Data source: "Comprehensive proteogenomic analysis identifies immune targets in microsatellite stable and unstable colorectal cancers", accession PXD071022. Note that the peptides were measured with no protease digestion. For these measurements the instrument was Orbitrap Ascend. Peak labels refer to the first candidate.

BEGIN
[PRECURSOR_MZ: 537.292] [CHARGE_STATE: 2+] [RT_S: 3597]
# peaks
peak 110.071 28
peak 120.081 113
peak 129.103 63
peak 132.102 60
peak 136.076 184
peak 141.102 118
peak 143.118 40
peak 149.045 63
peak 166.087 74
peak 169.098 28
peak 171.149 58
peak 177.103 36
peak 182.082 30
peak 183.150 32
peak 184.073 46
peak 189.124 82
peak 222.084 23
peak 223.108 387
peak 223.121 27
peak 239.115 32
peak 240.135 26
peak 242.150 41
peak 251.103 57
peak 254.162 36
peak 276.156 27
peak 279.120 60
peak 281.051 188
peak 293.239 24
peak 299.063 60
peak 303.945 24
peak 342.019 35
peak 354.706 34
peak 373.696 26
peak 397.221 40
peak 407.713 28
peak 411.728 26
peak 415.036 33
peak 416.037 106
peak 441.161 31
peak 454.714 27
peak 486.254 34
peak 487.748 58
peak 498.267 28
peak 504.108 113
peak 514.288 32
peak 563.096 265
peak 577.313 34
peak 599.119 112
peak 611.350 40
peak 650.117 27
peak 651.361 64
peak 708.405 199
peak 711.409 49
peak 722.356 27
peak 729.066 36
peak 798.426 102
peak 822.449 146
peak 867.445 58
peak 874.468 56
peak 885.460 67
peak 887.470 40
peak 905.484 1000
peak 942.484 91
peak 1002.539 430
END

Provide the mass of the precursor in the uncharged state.
Subtract 1.00728 from the m/z and multiply the result by 2: 1072.569 Da.

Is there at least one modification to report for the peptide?
No modifications to list.

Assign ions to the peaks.
m/z 132.10: y1 +L
m/z 189.12: y2 +G
m/z 276.16: y3 +S
m/z 905.48: y8
m/z 1002.54: y9 +P
m/z 169.10: b2 +AP
m/z 651.36: b6
m/z 798.43: b7 +F
m/z 885.46: b8 +S
m/z 942.48: b9 +G
m/z 887.47: y8-H2O
m/z 867.45: b8-H2O
m/z 141.10: a2
m/z 254.16: internal PR
m/z 120.08: Imm-F

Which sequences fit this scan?
* APPRTQFSGL	confident, 99%
Likely co-fragmented peptide: SYNPITHQL, charge 2, m/z 536.78; its peaks: b2 251.10, y3 397.22, y4 498.27, y5 611.35, y6 708.41, y7 822.45